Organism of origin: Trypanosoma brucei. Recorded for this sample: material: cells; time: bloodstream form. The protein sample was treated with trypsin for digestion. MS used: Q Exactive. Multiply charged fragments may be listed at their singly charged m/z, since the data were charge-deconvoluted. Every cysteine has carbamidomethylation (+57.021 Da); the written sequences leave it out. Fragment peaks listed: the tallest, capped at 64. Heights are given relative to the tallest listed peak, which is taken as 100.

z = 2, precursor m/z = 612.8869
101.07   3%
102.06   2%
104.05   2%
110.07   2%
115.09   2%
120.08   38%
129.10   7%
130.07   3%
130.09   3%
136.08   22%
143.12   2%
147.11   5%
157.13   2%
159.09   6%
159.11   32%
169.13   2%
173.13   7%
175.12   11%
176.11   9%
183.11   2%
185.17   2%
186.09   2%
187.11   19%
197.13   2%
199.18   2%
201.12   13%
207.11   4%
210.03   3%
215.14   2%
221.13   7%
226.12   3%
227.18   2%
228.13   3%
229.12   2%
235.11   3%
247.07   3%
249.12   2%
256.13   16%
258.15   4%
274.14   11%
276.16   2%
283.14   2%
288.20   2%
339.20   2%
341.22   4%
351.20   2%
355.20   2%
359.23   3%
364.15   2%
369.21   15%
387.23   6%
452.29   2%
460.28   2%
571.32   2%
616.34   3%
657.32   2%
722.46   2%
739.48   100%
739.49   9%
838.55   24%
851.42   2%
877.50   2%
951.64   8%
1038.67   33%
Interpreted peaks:
| m/z | ion |
|---|---|
| 175.12 | y1 +R |
| 288.20 | y2 +L |
| 739.48 | y6 |
| 838.55 | y7 +V |
| 951.64 | y8 +I |
| 1038.67 | y9 +S |
| 187.11 | b2 +SV |
| 274.14 | b3 +S |
| 387.23 | b4 +I |
| 722.46 | y6-NH3 |
| 256.13 | b3-H2O |
| 369.21 | b4-H2O |
| 159.11 | a2 |
| 359.23 | a4 |
| 169.13 | int VP-CO |
| 173.13 | int SI-CO |
| 183.11 | int SI-H2O |
| 197.13 | int VP |
| 199.18 | int LL-CO |
| 201.12 | int SI |
| 226.12 | int PQ |
| 227.18 | int LL |
| 339.20 | int PQL |
| 452.29 | int PQLL |
| 101.07 | Imm-Q |
Call: SVSIVPQLLLR
Confidence: 99%
Mods: none; Molecular formula: C56H101N15O15; Calculated mass: 1223.7602 Da; Mass error: -0.7 ppm; Explained intensity: 64%; Bond coverage: 6 of 10; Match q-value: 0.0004; Measured neutral mass: 1223.759 Da